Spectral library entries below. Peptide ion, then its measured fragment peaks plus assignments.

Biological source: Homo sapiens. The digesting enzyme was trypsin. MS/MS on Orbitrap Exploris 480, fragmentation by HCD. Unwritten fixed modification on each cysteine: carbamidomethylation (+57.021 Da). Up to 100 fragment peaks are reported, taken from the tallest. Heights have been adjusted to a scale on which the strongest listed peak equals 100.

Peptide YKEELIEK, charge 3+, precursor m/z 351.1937
picco 120.081: 17
picco 129.065: 4
picco 129.102: 100 <y(1)-H2O+>
picco 130.065: 5
picco 130.086: 34 <y(1)-NH3+>
picco 136.075: 89 <Y immonium>
picco 143.117: 7
picco 147.043: 5
picco 147.112: 50 <y(1)+>
picco 159.091: 9
picco 169.133: 4
picco 173.092: 3
picco 173.128: 3
picco 175.119: 24
picco 177.101: 3
picco 181.096: 3
picco 185.164: 47
picco 195.112: 4
picco 197.129: 5
picco 199.180: 4
picco 213.160: 8
picco 215.139: 11
picco 227.026: 11
picco 240.133: 15
picco 241.081: 3
picco 243.133: 8
picco 247.142: 5
picco 249.160: 5
picco 258.112: 3
picco 258.144: 50 <y(2)-H2O+>
picco 259.092: 7
picco 271.176: 6
picco 272.172: 18
picco 273.134: 11
picco 275.138: 4 <b(2)-NH3+>
picco 276.154: 28 <y(2)+>
picco 286.137: 5
picco 288.202: 18
picco 292.164: 10 <b(2)+>
picco 343.200: 4
picco 353.213: 3
picco 359.238: 4
picco 369.169: 4
picco 372.175: 7 <internal EEL>
picco 387.190: 4
picco 389.239: 23 <y(3)+>
picco 399.224: 3
picco 400.265: 17
picco 403.196: 4 <b(3)-H2O+>
picco 415.178: 7
picco 417.239: 5
picco 421.205: 6 <b(3)+>
picco 425.207: 6
picco 454.261: 5
picco 460.297: 3
picco 488.281: 70
picco 500.259: 5
picco 502.322: 5 <y(4)+>
picco 532.235: 4 <b(4)-H2O+>
picco 536.222: 3
picco 550.248: 8 <b(4)+>
picco 586.343: 6
picco 587.346: 24
picco 596.325: 5
picco 601.364: 5
picco 663.334: 4 <b(5)+>
picco 695.355: 3
picco 818.286: 4
picco 825.919: 3
picco 876.637: 3
Confidence: 0.99

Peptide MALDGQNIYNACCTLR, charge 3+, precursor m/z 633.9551
picco 120.081: 24
picco 127.086: 10
picco 129.102: 13
picco 130.068: 8
picco 131.539: 5
picco 133.043: 14 <C(cam) immonium>
picco 136.076: 100 <Y immonium>
picco 141.066: 15
picco 143.118: 10
picco 143.497: 5
picco 158.092: 8 <y(1)-NH3+>
picco 159.076: 17
picco 159.091: 8
picco 171.113: 9
picco 171.148: 10
picco 173.055: 6 <internal DG>
picco 173.129: 7
picco 175.089: 21 <a(2)+>
picco 175.118: 30 <y(1)+>
picco 185.164: 6
picco 186.085: 8 <internal GQ>
picco 187.070: 12
picco 201.123: 9
picco 203.084: 19 <b(2)+>
picco 214.118: 6
picco 227.028: 25
picco 228.138: 7
picco 278.114: 12 <internal YN>
picco 283.104: 6
picco 288.201: 9 <y(2)+>
picco 316.166: 10 <b(3)+>
picco 389.251: 7 <y(3)+>
picco 391.420: 6
picco 415.152: 9
picco 431.196: 8 <b(4)+>
picco 504.258: 33
picco 505.252: 12
picco 528.234: 7
picco 549.276: 18 <y(4)+>
picco 599.264: 7
picco 605.303: 75
picco 616.275: 10 <b(6)+>
picco 709.304: 40 <y(5)+>
picco 713.290: 10 <b(7)-NH3+>
picco 730.311: 19 <b(7)+>
picco 780.346: 33 <y(6)+>
picco 825.786: 9
picco 825.952: 7
picco 843.401: 9 <b(8)+>
picco 894.391: 60 <y(7)+>
picco 905.375: 10
picco 1035.604: 10
picco 1040.434: 13 <y(8)-NH3+>
picco 1057.451: 59 <y(8)+>
picco 1109.493: 8
picco 1573.014: 12
picco 1653.023: 6
picco 1858.034: 9
picco 1954.176: 6
Confidence: 0.99

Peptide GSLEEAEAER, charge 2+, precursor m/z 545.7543
picco 120.080: 8
picco 127.050: 3 <b(2)-H2O+>
picco 127.086: 6
picco 129.102: 27
picco 130.085: 8
picco 133.043: 3
picco 136.076: 2
picco 141.064: 3
picco 141.101: 4
picco 143.118: 3
picco 144.076: 2
picco 145.060: 8 <b(2)+>
picco 147.113: 11
picco 158.091: 8 <y(1)-NH3+>
picco 172.071: 3
picco 173.128: 15 <internal SL-CO>
picco 175.119: 54 <y(1)+>
picco 180.101: 3
picco 183.077: 3 <internal EA-H2O>
picco 185.127: 3
picco 187.143: 8
picco 195.110: 2
picco 197.126: 4
picco 199.107: 4
picco 201.085: 8 <internal EA>
picco 201.123: 11 <internal SL>
picco 202.091: 2 <internal EA iso1>
picco 204.042: 4
picco 204.132: 4
picco 212.138: 7
picco 213.086: 3
picco 215.138: 22 <internal LE-CO>
picco 225.098: 3
picco 226.118: 2
picco 227.010: 4
picco 227.040: 7
picco 227.101: 3
picco 239.113: 2
picco 240.134: 41 <b(3)-H2O+>
picco 241.081: 5 <internal EE-H2O>
picco 243.133: 23 <internal LE>
picco 244.132: 3
picco 256.091: 3
picco 258.114: 3
picco 258.144: 12 <b(3)+>
picco 259.092: 6 <internal EE>
picco 261.155: 5
picco 269.120: 2
picco 271.175: 2
picco 272.172: 25
picco 273.118: 2
picco 274.104: 3
picco 287.133: 5 <y(2)-NH3+>
picco 288.203: 10
picco 304.160: 8 <y(2)+>
picco 312.115: 7
picco 324.154: 2
picco 358.170: 3 <y(3)-NH3+>
picco 359.189: 4
picco 369.174: 4 <b(4)-H2O+>
picco 371.137: 3
picco 372.174: 4 <internal LEE>
picco 375.197: 29 <y(3)+>
picco 385.254: 2
picco 425.196: 3
picco 478.133: 2
picco 486.230: 4 <y(4)-H2O+>
picco 487.212: 2 <y(4)-NH3+>
picco 504.238: 26 <y(4)+>
picco 505.253: 3
picco 527.281: 3
picco 528.279: 4
picco 529.252: 4
picco 560.721: 2
picco 575.277: 67 <y(5)+>
picco 576.173: 3
picco 577.537: 2
picco 595.296: 3
picco 596.319: 3
picco 663.369: 2
picco 686.304: 9 <y(6)-H2O+>
picco 704.319: 96 <y(6)+>
picco 706.310: 3
picco 745.243: 2
picco 746.263: 4
picco 777.363: 2
picco 785.371: 3
picco 797.336: 3
picco 799.367: 2
picco 815.348: 20 <y(7)-H2O+>
picco 817.242: 3
picco 818.236: 13
picco 819.227: 3
picco 825.731: 3
picco 833.360: 100 <y(7)+>
picco 836.417: 2
picco 886.423: 3
picco 946.442: 15 <y(8)+>
Confidence: 0.99